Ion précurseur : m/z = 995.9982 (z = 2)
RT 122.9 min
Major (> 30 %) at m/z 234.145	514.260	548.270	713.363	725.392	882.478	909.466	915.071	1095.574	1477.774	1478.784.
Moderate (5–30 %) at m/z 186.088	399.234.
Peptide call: LREDAQPVWLEEYQSK - 90%
PTMs: none; Molecular formula: C89H135N23O29; Mass error: +1.1 ppm; Intensity explained: 46%; Bond coverage: 6 of 15; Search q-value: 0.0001; Protein: NADH-quinone oxidoreductase subunit F (nuoF, Q9I0J7); Residues: 25-40; Precursor neutral mass: 1989.982 Da
Fragment assignments: 234.145 = y2; 399.234 = b3; 514.260 = b4; 713.363 = b6; 909.466 = b8; 1095.574 = b9

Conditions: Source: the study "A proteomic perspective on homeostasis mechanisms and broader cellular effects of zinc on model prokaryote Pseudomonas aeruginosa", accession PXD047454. The biological source of the sample is Pseudomonas aeruginosa PAO1. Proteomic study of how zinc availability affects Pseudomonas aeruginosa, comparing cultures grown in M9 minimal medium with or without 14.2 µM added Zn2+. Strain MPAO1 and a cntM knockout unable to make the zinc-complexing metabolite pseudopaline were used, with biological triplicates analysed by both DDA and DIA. Conditions of this sample: material: cells; medium: M9 minimal medium; time: 16 h (mid-log phase). Enzyme used for proteolysis: trypsin. Instrument | Q Exactive.